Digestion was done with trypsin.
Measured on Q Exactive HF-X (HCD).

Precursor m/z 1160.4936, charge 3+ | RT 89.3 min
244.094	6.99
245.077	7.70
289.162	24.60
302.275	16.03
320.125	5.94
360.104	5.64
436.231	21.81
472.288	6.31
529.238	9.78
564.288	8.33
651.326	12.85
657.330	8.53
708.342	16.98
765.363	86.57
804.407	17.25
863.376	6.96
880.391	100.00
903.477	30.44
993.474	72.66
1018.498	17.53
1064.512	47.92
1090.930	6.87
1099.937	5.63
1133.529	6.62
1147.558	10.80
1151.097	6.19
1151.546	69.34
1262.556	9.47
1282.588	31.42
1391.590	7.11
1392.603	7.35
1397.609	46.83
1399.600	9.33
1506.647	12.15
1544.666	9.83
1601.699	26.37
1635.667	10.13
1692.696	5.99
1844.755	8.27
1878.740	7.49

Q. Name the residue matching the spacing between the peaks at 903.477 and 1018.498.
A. Taking the difference yields 115.021, in agreement with aspartate (D), residue mass 115.027.

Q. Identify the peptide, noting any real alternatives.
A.
  IDWNKFVDEDEDEGGEGFDMSALDGGSQFGGR - near certain

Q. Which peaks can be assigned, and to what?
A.
int. EGG 244.094
int. DE 245.077
y3 289.162
int. GFD 320.125
int. DED 360.104
y4 436.231
b4 529.238
y5 564.288
y6 651.326
b5 657.330
y7 708.342
y8 765.363
b6 804.407
y9-NH3 863.376
y9 880.391
b7 903.477
y10 993.474
b8 1018.498
y11 1064.512
b19-NH3^2 1090.930
y12-H2O 1133.529
b9 1147.558
y12 1151.546
b10 1262.556
y13 1282.588
b11 1391.590
b11+i 1392.603
y14 1397.609
b12 1506.647
y15 1544.666
y16 1601.699
b13 1635.667
b14 1692.696
y19 1844.755
b16 1878.740

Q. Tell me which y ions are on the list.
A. y3, y4, y5, y6, y7, y8, y9, y10, y11, y12, y13, y14, y15, y16 and y19.

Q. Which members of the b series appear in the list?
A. b4, b5, b6, b7, b8, b9, b10, b11, b12, b13, b14 and b16.